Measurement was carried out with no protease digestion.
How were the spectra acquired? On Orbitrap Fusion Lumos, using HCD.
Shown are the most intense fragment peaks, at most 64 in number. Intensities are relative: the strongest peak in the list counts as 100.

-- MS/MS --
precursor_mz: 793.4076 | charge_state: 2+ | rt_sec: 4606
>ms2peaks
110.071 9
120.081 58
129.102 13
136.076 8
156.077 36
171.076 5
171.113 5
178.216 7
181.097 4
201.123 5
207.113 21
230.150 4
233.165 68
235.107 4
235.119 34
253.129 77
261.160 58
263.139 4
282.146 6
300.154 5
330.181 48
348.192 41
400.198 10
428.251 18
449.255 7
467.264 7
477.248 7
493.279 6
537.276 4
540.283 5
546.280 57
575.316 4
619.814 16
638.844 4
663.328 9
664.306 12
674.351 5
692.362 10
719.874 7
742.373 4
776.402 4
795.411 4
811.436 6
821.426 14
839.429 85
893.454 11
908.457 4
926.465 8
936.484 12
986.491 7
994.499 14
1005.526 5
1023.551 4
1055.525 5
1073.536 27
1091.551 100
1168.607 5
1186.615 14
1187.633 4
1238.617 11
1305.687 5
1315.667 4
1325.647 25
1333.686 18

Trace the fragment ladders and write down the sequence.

The 2+ precursor at m/z 793.4076 corresponds to a neutral mass of 1584.801 Da.

y ladder, starting at 19.018 for water plus a proton, read from the C-terminus:
y1 156.077: +137.059 = H
y2 253.129: +97.052 = P
y3 400.198: +147.069 = F
y5 664.306: +264.108 = tentatively T + Y, order unknown
y7 893.454: +229.148 = tentatively K + T, order unknown
y8 994.499: +101.045 = T
y9 1091.551: +97.052 = P
y10 1238.617: +147.066 = F
y11 1325.647: +87.030 = S
From the end of the y ladder to the whole peptide (MH+): 260.16 = tentatively F + L/I, order unknown

b ladder, read from the N-terminal end, beginning with a proton (1.007):
b2 261.160: +260.153 = tentatively F + L/I, order unknown
b3 348.192: +87.032 = S
b 1023.551: +675.359 = a stretch of undetermined residues
b 1186.615: +163.064 = Y
b 1333.686: +147.071 = F
Difference between MH+ less water and the last b ion: 234.11 = tentatively A + Y, or F + S, or H + P, order unknown

Across the two ladders, b 1023.551 to the complement of y 664.306: 101.04 = T

Together the steps give (260.153 Da)SFPT(229.148 Da)TYFPH, with each open stretch written as its mass.

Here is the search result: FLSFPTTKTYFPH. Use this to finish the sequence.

260.153 Da is FL, whose residues add up to 260.152.
229.148 Da is TK, whose residues add up to 229.143.
Its calculated mass is 1584.798 Da, and the precursor gives 1584.801.

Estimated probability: 99%
Fragment assignments: 110.071 -> imm. H | 120.081 -> imm. F | 136.076 -> imm. Y | 156.077 -> y1 | 201.123 -> int(LS) | 207.113 -> int(SF-CO) | 230.150 -> int(TK) | 233.165 -> a2 | 235.107 -> int(SF) | 235.119 -> y2-H2O | 253.129 -> y2 | 261.160 -> b2 | 282.146 -> int(PTT-H2O) | 300.154 -> int(PTT) | 330.181 -> b3-H2O | 348.192 -> b3 | 400.198 -> y3 | 428.251 -> int(PTTK) | 477.248 -> b4-H2O | 537.276 -> y9-H2O 2+ | 540.283 -> int(KTYF) | 546.280 -> y9 2+ | 619.814 -> y10 2+ | 663.328 -> y11 2+ | 664.306 -> y5 | 692.362 -> int(PTTKTY) | 719.874 -> y12 2+ | 776.402 -> b7-H2O | 893.454 -> y7 | 994.499 -> y8 | 1023.551 -> b9 | 1073.536 -> y9-H2O | 1091.551 -> y9 | 1168.607 -> b10-H2O | 1186.615 -> b10 | 1238.617 -> y10 | 1305.687 -> a11 | 1315.667 -> b11-H2O | 1325.647 -> y11 | 1333.686 -> b11